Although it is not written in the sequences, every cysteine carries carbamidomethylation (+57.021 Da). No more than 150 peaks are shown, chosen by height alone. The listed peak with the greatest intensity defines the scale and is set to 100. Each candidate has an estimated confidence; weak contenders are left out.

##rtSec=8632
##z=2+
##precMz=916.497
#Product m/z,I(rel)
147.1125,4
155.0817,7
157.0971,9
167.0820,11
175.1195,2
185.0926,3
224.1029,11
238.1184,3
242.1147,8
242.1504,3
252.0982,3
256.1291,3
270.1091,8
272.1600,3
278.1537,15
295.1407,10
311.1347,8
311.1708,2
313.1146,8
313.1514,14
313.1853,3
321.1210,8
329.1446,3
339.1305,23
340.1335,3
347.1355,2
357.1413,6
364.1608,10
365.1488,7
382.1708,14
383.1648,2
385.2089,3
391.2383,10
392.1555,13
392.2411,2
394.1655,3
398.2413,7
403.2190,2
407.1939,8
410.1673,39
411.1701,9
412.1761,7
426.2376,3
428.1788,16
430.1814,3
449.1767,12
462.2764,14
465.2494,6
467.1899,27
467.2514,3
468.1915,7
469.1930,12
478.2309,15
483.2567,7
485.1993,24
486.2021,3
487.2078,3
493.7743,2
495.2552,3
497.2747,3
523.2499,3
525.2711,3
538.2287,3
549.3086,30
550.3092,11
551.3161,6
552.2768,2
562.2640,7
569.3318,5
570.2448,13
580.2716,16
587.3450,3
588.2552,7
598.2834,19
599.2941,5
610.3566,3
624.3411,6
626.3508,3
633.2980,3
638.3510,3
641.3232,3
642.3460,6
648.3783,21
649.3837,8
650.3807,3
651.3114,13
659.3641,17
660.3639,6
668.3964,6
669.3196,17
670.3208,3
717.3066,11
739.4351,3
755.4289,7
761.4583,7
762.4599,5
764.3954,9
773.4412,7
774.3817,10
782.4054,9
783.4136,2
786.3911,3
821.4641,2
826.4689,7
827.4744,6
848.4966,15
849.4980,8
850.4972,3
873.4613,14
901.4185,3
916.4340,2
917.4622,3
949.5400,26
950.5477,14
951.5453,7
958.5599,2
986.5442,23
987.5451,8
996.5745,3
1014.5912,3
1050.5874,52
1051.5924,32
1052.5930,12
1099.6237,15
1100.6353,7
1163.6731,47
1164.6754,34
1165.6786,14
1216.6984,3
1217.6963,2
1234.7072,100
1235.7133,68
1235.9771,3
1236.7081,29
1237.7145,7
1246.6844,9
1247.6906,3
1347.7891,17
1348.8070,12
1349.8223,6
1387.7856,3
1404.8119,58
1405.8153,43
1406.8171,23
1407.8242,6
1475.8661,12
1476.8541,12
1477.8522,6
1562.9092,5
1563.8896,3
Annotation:
- y1 +K, 147.1125
- y2 +M, 278.1537
- y3 +I, 391.2383
- y4 +A, 462.2764
- y5 +S, 549.3086
- y6 +V, 648.3783
- y7 +I, 761.4583
- y8 +S, 848.4966
- y9 +T, 949.5400
- y10 +T, 1050.5874
- y11 +L, 1163.6731
- y12 +A, 1234.7072
- y13 +I, 1347.7891
- y14 +G, 1404.8119
- y15 +A, 1475.8661
- b3 +DGP, 270.1091
- b4 +S, 357.1413
- b5 +A, 428.1788
- b6 +G, 485.1993
- b7 +I, 598.2834
- b8 +A, 669.3196
- b9 +L, 782.4054
- y12-H2O, 1216.6984
- y14-NH3, 1387.7856
- y16-NH3(2+), 773.4412
- y17-H2O(2+), 821.4641
- b3-H2O, 252.0982
- b4-H2O, 339.1305
- b5-H2O, 410.1673
- b6-H2O, 467.1899
- b7-H2O, 580.2716
- b8-H2O, 651.3114
- b9-H2O, 764.3954
- a3, 242.1147
- a4, 329.1446
- a8, 641.3232
- internal GP, 155.0817
- internal PS-CO, 157.0971
- internal PS-H2O, 167.0820
- internal PS, 185.0926
- internal PSA-H2O, 238.1184
- internal AGI, 242.1504
- internal PSA, 256.1291
- internal SAI, 272.1600
- internal GPSA, 313.1514
- internal AGIA, 313.1853
- internal LTTS, 403.2190
- internal PSAGI, 426.2376
- internal PSAGIA, 497.2747
- b4-H2O isotope, 340.1335
- y3 isotope, 392.2411
- b5-H2O isotope, 411.1701
- b6-H2O isotope, 468.1915
- b6 isotope, 486.2021
- y5 isotope, 550.3092
- y5 2nd isotope, 551.3161
- y6 isotope, 649.3837
- b8 isotope, 670.3208
- y7 isotope, 762.4599
- b9 isotope, 783.4136
- y8 isotope, 849.4980
- y8 2nd isotope, 850.4972
- y9 isotope, 950.5477
- y9 2nd isotope, 951.5453
- y10 isotope, 1051.5924
- y10 2nd isotope, 1052.5930
- y11 isotope, 1164.6754
- y11 2nd isotope, 1165.6786
- y12-H2O isotope, 1217.6963
- y12 isotope, 1235.7133
- y12 2nd isotope, 1236.7081
- y12 3rd isotope, 1237.7145
- y14 isotope, 1405.8153
- y14 2nd isotope, 1406.8171
- y14 3rd isotope, 1407.8242
Best match: DGPSAGIALTTSIVSAIMK
Confidence: very high
Modified residues: none; Elemental formula: C79H138N20O27S; Monoisotopic mass: 1830.9761 Da; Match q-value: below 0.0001

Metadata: Sample conditions: organism: Bdellovibrio bacteriovorus; material: cells; extract: whole cell extract; method: Q Exactive, HCD, 120 min gradient. For digestion, trypsin was used. Precursor fragmentation: HCD.